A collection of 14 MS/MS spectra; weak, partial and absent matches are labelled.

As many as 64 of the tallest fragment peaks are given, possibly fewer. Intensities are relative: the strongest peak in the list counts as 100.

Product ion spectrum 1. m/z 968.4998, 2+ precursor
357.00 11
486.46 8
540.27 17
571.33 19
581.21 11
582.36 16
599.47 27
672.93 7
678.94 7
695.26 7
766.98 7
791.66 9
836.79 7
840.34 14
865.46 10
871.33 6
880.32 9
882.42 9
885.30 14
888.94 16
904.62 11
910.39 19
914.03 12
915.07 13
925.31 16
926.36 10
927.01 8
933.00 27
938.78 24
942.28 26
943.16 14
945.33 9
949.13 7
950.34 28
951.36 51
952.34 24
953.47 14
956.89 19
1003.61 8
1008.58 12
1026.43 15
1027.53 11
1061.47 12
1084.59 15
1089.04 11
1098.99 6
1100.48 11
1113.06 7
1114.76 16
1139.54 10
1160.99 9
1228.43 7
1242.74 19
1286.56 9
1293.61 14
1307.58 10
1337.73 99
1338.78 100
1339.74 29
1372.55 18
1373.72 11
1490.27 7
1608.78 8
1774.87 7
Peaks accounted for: 695.26 (y6) | 925.31 (y8) | 1026.43 (y9) | 1139.54 (y10) | 1337.73 (y12) | 599.47 (b5) | 910.39 (b8) | 581.21 (b5-H2O) | 582.36 (b5-NH3) | 1608.78 (b15-H2O) | 571.33 (a5) | 882.42 (a8) | 926.36 (y8 iso1) | 1027.53 (y9 iso1) | 1338.78 (y12 iso1)
Best hit: ELENIPTITTESGLQYK
Probability: 0.90
Competing matches: none in contention
Modified residues: none
Molecular formula: C85H138N20O31
Precursor error: +0.7 ppm
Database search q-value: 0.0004
Source protein: peptidylprolyl isomerase (KP509_01G075800, A0A8T2VMJ8)
Species: Ceratopteris richardii
Stretches of unproven order: E1-I5, P6-T7, T10-E11, S12-K17

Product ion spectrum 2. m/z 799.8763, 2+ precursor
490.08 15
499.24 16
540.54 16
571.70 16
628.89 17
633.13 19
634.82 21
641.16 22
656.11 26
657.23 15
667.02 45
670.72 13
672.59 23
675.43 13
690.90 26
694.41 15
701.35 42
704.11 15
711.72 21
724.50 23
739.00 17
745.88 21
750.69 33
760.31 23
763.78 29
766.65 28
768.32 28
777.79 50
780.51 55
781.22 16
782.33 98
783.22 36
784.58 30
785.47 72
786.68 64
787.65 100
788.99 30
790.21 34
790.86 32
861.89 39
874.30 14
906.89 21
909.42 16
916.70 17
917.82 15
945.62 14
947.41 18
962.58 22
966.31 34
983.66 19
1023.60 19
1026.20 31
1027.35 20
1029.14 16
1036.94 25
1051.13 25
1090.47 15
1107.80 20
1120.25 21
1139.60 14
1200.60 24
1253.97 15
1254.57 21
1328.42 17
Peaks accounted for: 694.41 (y6) | 750.69 (y13^2) | 790.21 (b7) | 641.16 (b6-H2O) | 790.86 (p-H2O^2)
Best hit: VVM(+15.99)DPTMDTEAVFK
Probability: 0.50
Competing matches: VVMDPTM(+15.99)DTEAVFK - 0.40
The peaks do not settle the modification site.
Source protein: Glycosyltransferase (KP509_14G064200, A0A8T2TFS4)
Species: Ceratopteris richardii

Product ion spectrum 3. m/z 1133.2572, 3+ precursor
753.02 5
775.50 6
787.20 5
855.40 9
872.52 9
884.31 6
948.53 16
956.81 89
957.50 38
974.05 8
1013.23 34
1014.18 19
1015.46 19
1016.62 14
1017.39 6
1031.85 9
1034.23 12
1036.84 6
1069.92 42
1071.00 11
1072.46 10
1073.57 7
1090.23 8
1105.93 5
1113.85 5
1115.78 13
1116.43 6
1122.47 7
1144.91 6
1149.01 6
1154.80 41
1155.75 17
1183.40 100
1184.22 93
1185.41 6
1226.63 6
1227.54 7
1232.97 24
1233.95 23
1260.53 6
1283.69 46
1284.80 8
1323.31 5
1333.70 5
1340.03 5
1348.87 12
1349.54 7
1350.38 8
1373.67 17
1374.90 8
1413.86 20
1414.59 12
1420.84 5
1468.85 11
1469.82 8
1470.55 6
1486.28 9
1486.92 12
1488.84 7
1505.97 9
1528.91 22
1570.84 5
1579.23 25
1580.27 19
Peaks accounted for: 1226.63 (y13) | 956.81 (y20^2) | 1013.23 (y21^2) | 1069.92 (y22^2) | 1154.80 (y24^2) | 1183.40 (y25^2) | 1232.97 (y26^2) | 1283.69 (y27^2) | 1348.87 (y28^2) | 1579.23 (y32^2) | 1260.53 (b12) | 1373.67 (b13) | 1486.92 (b14) | 1227.54 (b24^2) | 1015.46 (b9-H2O) | 1072.46 (b10-H2O) | 1468.85 (b14-H2O or y30-H2O^2) | 1016.62 (b9-H2O iso1)
Best hit: IQTTEEMTVGGILLPSSAQSKPQGGEVVAVGEGK
Probability: 0.90
Competing matches: none in contention
Modified residues: none
Molecular formula: C145H245N39O52S
Precursor error: +1.5 ppm
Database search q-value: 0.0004
Source protein: 20 kDa chaperonin, chloroplastic (KP509_14G038800, A0A8T2T793)
Species: Ceratopteris richardii
Stretches of unproven order: I1-Q2, T3-E6, G11-I12, P15-K21, P22-G24, G25-K34

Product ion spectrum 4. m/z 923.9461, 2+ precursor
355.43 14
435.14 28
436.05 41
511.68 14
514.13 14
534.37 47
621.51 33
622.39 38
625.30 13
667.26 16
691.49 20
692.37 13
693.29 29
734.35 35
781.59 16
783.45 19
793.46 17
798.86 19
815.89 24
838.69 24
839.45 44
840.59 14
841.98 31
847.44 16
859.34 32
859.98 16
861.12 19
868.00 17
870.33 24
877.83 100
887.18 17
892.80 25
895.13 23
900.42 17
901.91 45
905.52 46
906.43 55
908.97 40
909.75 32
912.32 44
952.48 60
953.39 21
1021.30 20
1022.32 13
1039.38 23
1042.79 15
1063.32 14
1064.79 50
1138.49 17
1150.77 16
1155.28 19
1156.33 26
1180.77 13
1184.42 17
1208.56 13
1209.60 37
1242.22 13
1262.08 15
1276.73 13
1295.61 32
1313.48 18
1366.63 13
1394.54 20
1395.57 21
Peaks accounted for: 435.14 (y3) | 534.37 (y4) | 621.51 (y5) | 839.45 (y7) | 952.48 (y8) | 1180.77 (y10) | 1366.63 (y12) | 798.86 (y14^2) | 667.26 (b6) | 1313.48 (b12) | 1208.56 (b11-H2O) | 1295.61 (b12-H2O) | 1394.54 (b13-H2O) | 840.59 (y7 iso1) | 953.39 (y8 iso1)
Best hit: YSTEDADILFASVPYR
Probability: 0.99
Competing matches: none in contention
Modified residues: none
Molecular formula: C84H123N19O28
Precursor error: -0.5 ppm
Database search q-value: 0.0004
Source protein: Flavin-containing monooxygenase (KP509_34G041100, A0A8T2QKK6)
Species: Ceratopteris richardii
Stretches of unproven order: Y1-S2, T3-E4, D5-A6, D7-I8, F10-A11, P14-R16

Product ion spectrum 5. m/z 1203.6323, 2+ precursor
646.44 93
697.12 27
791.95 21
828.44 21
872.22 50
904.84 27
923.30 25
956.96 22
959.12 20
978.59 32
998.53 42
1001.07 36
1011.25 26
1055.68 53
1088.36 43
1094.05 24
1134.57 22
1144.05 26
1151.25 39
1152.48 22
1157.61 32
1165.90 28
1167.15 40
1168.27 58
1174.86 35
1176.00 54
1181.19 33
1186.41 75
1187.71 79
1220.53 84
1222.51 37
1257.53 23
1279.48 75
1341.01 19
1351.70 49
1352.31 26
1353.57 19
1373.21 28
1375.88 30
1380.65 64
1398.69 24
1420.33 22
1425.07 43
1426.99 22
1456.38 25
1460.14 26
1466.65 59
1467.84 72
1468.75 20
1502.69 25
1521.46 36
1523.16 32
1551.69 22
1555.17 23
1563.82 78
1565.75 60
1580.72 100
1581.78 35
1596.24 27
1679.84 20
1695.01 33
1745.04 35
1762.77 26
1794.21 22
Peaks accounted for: 646.44 (y6) | 1220.53 (y11) | 1351.70 (y12) | 1466.65 (y13) | 1168.27 (y23^2) | 1055.68 (b12) | 1186.41 (b13)
Best hit: AAAAGGLTTLIDMPLNSYPTTVTK
Probability: 0.90
Competing matches: none in contention
Modified residues: none
Molecular formula: C106H176N26O35S
Precursor error: -0.5 ppm
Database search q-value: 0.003
Source protein: allantoinase (KP509_04G032900, A0A8T2URS7)
Species: Ceratopteris richardii
Stretches of unproven order: A2-I11, P14-Y18, P19-K24

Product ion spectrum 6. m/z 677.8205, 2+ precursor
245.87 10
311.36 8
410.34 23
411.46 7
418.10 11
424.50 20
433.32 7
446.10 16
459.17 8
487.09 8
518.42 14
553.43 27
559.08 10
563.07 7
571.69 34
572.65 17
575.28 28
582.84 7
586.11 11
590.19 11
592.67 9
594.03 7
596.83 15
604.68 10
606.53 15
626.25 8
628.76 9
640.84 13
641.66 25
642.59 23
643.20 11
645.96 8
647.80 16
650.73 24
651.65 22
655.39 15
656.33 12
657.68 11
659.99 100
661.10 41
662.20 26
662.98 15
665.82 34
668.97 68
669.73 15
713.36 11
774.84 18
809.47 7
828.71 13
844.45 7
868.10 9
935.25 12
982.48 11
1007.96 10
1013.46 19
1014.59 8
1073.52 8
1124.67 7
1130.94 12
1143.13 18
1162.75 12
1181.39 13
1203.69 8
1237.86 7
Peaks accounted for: 245.87 (y2) | 446.10 (y4) | 575.28 (y5) | 809.47 (y7) | 1013.46 (y9) | 571.69 (y10^2) | 668.97 (p-H2O^2) | 1014.59 (y9 iso1)
Best hit: IVEM(+15.99)GFSEEAAR
Probability: 0.99
Competing matches: none in contention
Modified residues: oxidation on M4
Molecular formula: C57H91N15O21S
Precursor error: +2.2 ppm
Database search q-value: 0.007
Source protein: E2 ubiquitin-conjugating enzyme (KP509_18G014700, A0A8T2SRE3)
Species: Ceratopteris richardii
Stretches of unproven order: I1-V2, M4-G5, F6-S7, E9-A10, A11-R12

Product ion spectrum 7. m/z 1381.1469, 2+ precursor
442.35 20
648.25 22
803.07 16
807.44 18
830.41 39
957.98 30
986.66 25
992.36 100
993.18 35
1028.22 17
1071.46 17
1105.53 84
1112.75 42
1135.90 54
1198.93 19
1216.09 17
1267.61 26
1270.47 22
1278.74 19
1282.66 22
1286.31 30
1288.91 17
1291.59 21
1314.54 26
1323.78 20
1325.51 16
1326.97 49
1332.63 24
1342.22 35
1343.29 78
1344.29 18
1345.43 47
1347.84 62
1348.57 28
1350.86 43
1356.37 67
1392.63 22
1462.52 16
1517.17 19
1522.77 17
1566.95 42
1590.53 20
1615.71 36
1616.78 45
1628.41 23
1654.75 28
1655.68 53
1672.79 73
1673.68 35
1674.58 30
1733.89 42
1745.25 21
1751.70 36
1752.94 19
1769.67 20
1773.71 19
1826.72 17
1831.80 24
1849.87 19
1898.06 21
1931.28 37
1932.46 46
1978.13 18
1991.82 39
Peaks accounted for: 648.25 (y6) | 992.36 (y9) | 1105.53 (y10) | 1615.71 (y17) | 1672.79 (y18) | 1773.71 (y19) | 1323.78 (y28^2) | 830.41 (b8) | 1654.75 (y18-H2O) | 1071.46 (b11-H2O) | 1282.66 (b14-H2O) | 993.18 (y9 iso1) | 1616.78 (y17 iso1) | 1673.68 (y18 iso1)
Best hit: DTGALVWSSATGPGGGGGQIWGTATDGER
Probability: 0.90
Competing matches: none in contention
Modified residues: none
Molecular formula: C117H177N35O43
Precursor error: +1.9 ppm
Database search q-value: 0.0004
Source protein: Pyrrolo-quinoline quinone repeat domain-containing protein (KP509_09G015500, A0A8T2U5L0)
Species: Ceratopteris richardii
Stretches of unproven order: T2-S8, S9-A10, P13-Q19, W21-T23, A24-R29

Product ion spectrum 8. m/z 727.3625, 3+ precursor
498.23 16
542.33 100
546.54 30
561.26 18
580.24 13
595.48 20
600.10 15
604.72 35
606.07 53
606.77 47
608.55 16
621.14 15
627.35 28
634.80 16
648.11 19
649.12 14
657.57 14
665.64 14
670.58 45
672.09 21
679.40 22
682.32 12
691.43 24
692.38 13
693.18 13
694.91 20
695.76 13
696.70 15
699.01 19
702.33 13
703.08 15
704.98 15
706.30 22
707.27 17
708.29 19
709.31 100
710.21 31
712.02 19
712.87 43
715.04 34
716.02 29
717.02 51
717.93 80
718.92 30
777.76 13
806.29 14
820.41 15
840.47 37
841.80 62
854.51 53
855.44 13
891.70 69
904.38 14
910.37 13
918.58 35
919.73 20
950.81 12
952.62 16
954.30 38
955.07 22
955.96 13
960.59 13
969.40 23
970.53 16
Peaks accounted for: 606.77 (y9^2) | 841.80 (y13^2) | 891.70 (y14^2) | 498.23 (b5) | 627.35 (b6) | 840.47 (b8) | 969.40 (b9 or y7-NH3)
Best hit: (+42.01)-ATALVENVEKPQYFPEM(+15.99)R
Probability: 0.90
Competing matches: none in contention
Modified residues: acetylation on the N-terminus and oxidation on M17
Molecular formula: C97H150N24O31S
Precursor error: +1.7 ppm
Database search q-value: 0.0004
Source protein: Uncharacterized protein (KP509_13G068900, A0A8T2TGH0)
Species: Ceratopteris richardii
Stretches of unproven order: A1-L4, N7-V8, K10-R18

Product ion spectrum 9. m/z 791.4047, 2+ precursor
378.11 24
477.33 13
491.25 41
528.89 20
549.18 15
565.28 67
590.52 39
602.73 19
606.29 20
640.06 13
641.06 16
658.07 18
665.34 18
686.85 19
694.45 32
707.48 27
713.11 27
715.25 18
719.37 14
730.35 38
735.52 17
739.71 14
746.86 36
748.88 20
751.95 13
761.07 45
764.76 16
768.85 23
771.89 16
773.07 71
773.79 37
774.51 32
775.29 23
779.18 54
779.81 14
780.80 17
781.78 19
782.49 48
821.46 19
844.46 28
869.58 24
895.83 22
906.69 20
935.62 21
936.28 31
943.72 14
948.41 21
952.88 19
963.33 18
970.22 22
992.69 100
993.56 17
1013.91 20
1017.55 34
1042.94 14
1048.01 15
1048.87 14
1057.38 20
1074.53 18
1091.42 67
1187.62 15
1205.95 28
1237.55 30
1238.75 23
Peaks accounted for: 565.28 (y5) | 707.48 (y7) | 821.46 (y8) | 935.62 (y10) | 992.69 (y11) | 1091.42 (y12) | 378.11 (b3) | 491.25 (b4) | 590.52 (b5) | 1017.55 (b11) | 1074.53 (b12) | 1237.55 (b13) | 1187.62 (y13-NH3) | 782.49 (p-H2O^2) | 993.56 (y11 iso1)
Best hit: DYVIVGGGNAAGYAVR
Probability: 0.99
Competing matches: none in contention
Modified residues: none
Molecular formula: C70H108N20O22
Precursor error: +0.1 ppm
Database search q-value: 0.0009
Source protein: monodehydroascorbate reductase (NADH) (KP509_35G042000, A0A8T2QGE2)
Species: Ceratopteris richardii
Stretches of unproven order: D1-V3, A14-R16

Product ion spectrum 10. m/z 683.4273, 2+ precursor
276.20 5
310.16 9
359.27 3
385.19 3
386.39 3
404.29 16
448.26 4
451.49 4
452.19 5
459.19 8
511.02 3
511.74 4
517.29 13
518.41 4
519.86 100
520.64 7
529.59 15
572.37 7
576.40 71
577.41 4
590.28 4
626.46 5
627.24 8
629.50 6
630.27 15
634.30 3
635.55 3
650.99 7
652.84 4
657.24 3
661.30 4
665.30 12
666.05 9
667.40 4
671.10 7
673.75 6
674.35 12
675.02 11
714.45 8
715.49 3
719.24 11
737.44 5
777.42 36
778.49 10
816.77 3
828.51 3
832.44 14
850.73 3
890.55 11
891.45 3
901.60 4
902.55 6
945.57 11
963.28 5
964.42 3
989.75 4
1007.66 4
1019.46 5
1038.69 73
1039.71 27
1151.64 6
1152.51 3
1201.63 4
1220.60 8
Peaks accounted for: 359.27 (y3) | 714.45 (y6) | 1038.69 (y9) | 519.86 (y9^2) | 1151.64 (y10) | 576.40 (y10^2) | 627.24 (y11^2) | 1007.66 (b9) | 310.16 (b3-H2O) | 634.30 (b6-H2O) | 890.55 (b8-H2O) | 1201.63 (b11-H2O) | 674.35 (p-H2O^2) | 715.49 (y6 iso1) | 1039.71 (y9 iso1) | 1152.51 (y10 iso1)
Best hit: ITLPNIQQVLVK
Probability: 0.90
Competing matches: none in contention
Modified residues: none
Molecular formula: C63H112N16O17
Precursor error: +0.7 ppm
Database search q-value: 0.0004
Source protein: glutamate synthase (ferredoxin) (KP509_38G027700, A0A8T2Q2J3)
Species: Ceratopteris richardii
Stretches of unproven order: P4-I6, Q7-V9, L10-K12

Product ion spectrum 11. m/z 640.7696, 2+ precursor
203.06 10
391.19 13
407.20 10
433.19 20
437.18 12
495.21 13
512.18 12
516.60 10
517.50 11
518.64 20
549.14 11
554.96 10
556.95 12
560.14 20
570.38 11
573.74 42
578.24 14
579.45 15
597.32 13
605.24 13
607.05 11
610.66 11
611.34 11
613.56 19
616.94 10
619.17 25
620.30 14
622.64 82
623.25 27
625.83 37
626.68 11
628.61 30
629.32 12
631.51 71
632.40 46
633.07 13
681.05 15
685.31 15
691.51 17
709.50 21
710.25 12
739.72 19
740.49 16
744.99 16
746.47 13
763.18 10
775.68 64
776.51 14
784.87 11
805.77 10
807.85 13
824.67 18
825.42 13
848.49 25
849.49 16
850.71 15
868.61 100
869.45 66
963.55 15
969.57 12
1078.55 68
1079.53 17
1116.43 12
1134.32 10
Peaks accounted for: 407.20 (y3) | 570.38 (y4) | 685.31 (y5) | 848.49 (y6) | 963.55 (y7) | 1078.55 (y8) | 597.32 (y9^2) | 203.06 (b2) | 433.19 (b4) | 1134.32 (b9) | 578.24 (b5-H2O) | 1116.43 (b9-H2O) | 631.51 (p-H2O^2) | 849.49 (y6 iso1) | 1079.53 (y8 iso1)
Best hit: SDDDYDYLFK
Probability: 0.99
Competing matches: none in contention
Modified residues: none
Molecular formula: C58H77N11O22
Precursor error: +0.1 ppm
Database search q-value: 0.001
Stretches of unproven order: L8-F9

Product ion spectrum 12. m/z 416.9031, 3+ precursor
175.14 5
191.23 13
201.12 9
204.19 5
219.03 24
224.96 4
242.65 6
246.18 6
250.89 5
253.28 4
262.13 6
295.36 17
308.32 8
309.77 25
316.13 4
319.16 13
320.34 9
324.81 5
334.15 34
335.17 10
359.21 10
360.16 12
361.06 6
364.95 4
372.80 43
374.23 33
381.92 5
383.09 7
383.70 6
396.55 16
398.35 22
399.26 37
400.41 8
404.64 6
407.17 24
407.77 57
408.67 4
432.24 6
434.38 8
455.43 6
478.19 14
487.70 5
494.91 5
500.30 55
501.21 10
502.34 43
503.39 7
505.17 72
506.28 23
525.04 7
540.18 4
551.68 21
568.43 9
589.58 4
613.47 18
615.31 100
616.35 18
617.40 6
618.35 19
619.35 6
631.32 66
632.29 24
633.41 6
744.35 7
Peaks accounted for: 374.23 (y3) | 502.34 (y4) | 631.32 (y5) | 316.13 (y5^2) | 744.35 (y6) | 372.80 (y6^2) | 505.17 (b5) | 618.35 (b6) | 309.77 (b6^2) | 551.68 (b10^2 or y10-H2O^2) | 503.39 (y4 iso1) | 506.28 (b5 iso1) | 619.35 (b6 iso1) | 632.29 (y5 iso1)
Best hit: KAAYALEQNLK
Probability: 0.99
Competing matches: none in contention
Modified residues: none
Molecular formula: C56H93N15O17
Precursor error: +0.1 ppm
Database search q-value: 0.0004
Stretches of unproven order: K1-A5, N9-K11

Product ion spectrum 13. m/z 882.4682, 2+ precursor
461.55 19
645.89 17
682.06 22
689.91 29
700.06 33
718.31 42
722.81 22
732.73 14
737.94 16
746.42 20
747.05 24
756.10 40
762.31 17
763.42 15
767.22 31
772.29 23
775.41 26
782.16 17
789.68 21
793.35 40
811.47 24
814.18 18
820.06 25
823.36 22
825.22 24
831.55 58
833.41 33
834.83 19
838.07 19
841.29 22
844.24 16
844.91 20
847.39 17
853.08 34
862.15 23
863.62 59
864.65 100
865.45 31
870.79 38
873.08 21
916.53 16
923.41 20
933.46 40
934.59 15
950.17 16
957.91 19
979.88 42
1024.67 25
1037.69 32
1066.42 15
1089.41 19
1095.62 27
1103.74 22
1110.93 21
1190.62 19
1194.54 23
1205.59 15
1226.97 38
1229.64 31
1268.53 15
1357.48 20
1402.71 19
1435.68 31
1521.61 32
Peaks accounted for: 775.41 (y9) | 933.46 (y11) | 1190.62 (y14) | 1402.71 (y16) | 833.41 (y18^2) | 831.55 (b8) | 916.53 (y11-NH3) | 718.31 (y8 or b7) | 1103.74 (y13 or b12) | 934.59 (y11 iso1)
Best hit: VDFLVSGIGTGGTVTGAGR
Probability: 0.90
Competing matches: none in contention
Modified residues: none
Molecular formula: C76H126N22O26
Precursor error: +0.3 ppm
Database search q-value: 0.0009
Source protein: Cysteine synthase (KP509_26G035600, A0A8T2RMB2)
Species: Ceratopteris richardii
Stretches of unproven order: D2-F3, L4-V5, S6-I8, G9-T10, G11-R19

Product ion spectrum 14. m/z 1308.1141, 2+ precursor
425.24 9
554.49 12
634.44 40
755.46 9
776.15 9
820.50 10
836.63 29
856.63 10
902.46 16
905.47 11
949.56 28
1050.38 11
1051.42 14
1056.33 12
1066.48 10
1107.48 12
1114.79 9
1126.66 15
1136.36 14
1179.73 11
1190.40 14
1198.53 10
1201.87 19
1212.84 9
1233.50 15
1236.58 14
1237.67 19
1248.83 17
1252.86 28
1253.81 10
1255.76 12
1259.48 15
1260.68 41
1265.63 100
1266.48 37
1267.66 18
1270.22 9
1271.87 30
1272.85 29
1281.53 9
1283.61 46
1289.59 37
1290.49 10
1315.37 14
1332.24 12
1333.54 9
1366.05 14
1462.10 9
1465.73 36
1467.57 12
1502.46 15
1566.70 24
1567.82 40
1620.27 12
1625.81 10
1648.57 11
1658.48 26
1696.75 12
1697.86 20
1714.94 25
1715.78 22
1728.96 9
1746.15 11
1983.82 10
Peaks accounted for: 634.44 (y6) | 949.56 (y9) | 1265.63 (y12) | 1465.73 (y14) | 1566.70 (y15) | 902.46 (b7) | 1266.48 (y12 iso1)
Best hit: VEFFESYFTTVSQTISDGTSDVR
Probability: 0.90
Competing matches: none in contention
Modified residues: none
Molecular formula: C116H171N27O42
Precursor error: +2.4 ppm
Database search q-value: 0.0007
Source protein: Beta-glucosidase (KP509_17G079800, A0A8T2SZD9)
Species: Ceratopteris richardii
Stretches of unproven order: V1-Y7, T10-V11, S12-T14, I15-D17, G18-R23

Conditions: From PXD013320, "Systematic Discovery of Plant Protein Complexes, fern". The origin of the sample is Ceratopteris richardii. The peptides result from digestion with trypsin. Instrument: Orbitrap Fusion. The fragment scans are low resolution (about ±0.5 m/z).